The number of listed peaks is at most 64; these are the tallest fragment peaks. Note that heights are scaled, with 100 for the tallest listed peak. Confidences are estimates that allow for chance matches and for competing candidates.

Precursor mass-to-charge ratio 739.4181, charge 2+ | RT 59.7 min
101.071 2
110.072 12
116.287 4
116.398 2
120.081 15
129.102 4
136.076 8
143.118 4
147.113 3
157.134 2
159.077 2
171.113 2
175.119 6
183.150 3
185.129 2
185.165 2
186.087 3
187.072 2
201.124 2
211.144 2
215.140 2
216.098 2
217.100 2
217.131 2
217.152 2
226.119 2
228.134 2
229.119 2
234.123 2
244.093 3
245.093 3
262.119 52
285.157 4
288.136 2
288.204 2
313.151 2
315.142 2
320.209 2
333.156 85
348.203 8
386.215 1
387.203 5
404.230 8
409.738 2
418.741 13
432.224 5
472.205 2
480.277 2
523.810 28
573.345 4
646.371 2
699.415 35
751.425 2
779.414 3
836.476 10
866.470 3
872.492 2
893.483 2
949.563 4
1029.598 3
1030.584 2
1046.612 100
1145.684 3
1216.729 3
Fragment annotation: y9 1046.612, b3 333.156, b2 262.119, y6 699.415, y9^2 523.810, immonium F 120.081, y7^2 418.741, immonium H 110.072, y7 836.476, internal PLH 348.203, a4 404.230, y1 175.119, b4 432.224, internal AV-CO 143.118, y8 949.563, internal NAV 285.157, y10^2 573.345, b2-NH3 245.093, y11 1216.729, internal PL-CO 183.150, internal NA 186.087, b7 779.414, y10 1145.684, internal AV 171.113, internal TV 201.124, b3-H2O 315.142, y7-H2O^2 409.738, a2 234.123, internal NT 216.098, internal PL 211.144, y2 288.204, a7 751.425, internal PNT 313.151
Peptide candidates: {"FNAVPLHPNTVLR": 0.99}
Formula: C68H108N20O17 | Calculated mass: 1476.8201 Da | Intensity explained: 85% | Cleavages seen: 8 of 12 | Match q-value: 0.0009 | Observed mass: 1476.822 Da | Residues whose order the peaks leave open: F1-N2, P8-V11

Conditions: Species listed for the study: Homo sapiens and Mus musculus. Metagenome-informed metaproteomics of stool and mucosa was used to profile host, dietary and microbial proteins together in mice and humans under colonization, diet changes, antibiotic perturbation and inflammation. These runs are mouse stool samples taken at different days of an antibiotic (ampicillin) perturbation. Stool lysed in 5% SDS, S-trap tryptic digestion, Oasis HLB cleanup; nanoUPLC HSS T3 C18, 155 min gradient; Q Exactive HF-X data-dependent Top10 label-free acquisition. The sample was digested using trypsin. Fragmentation technique: HCD.